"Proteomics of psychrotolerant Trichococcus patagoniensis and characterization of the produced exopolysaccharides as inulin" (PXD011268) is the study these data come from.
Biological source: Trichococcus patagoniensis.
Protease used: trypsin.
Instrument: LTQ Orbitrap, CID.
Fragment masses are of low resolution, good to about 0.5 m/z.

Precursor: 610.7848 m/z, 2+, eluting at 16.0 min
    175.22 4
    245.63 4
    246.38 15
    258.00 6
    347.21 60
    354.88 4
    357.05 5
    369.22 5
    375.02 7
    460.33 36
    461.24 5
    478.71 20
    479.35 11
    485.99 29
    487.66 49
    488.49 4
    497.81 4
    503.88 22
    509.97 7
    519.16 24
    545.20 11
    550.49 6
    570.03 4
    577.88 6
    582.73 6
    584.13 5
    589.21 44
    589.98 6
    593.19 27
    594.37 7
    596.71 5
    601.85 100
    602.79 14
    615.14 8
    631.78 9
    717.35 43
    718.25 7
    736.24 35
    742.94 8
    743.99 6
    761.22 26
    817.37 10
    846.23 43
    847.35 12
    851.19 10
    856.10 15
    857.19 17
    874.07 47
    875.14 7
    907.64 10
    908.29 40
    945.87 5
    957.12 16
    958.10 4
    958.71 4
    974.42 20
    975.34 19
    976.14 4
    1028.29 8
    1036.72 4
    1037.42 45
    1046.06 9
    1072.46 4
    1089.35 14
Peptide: MDQEQELTAR (confidence 0.99)
Chemical formula: C48H81N15O20S
Mass error: +3.9 ppm
Backbone bonds with an ion: 8 of 9
Protein match: Ribosomal RNA small subunit methyltransferase H (rsmH, A0A2T5IR35)
Position in protein: 131-140
Annotation:
| m/z | ion |
|---|---|
| 175.22 | y1 +R |
| 347.21 | y3 +TA |
| 460.33 | y4 +L |
| 589.21 | y5 +E |
| 717.35 | y6 +Q |
| 846.23 | y7 +E |
| 974.42 | y8 +Q |
| 487.66 | y8++ |
| 1089.35 | y9 +D |
| 545.20 | y9++ |
| 375.02 | b3 +MDQ |
| 503.88 | b4 +E |
| 761.22 | b6 +QE |
| 874.07 | b7 +L |
| 478.71 | y8-H2O++ |
| 1072.46 | y9-NH3 |
| 357.05 | b3-H2O |
| 485.99 | b4-H2O |
| 615.14 | b5-NH3 |
| 857.19 | b7-NH3 |
| 1028.29 | b9-H2O |
| 601.85 | p-H2O++ |
| 461.24 | y4 isotope |
| 718.25 | y6 isotope |
| 847.35 | y7 isotope |
| 875.14 | b7 isotope |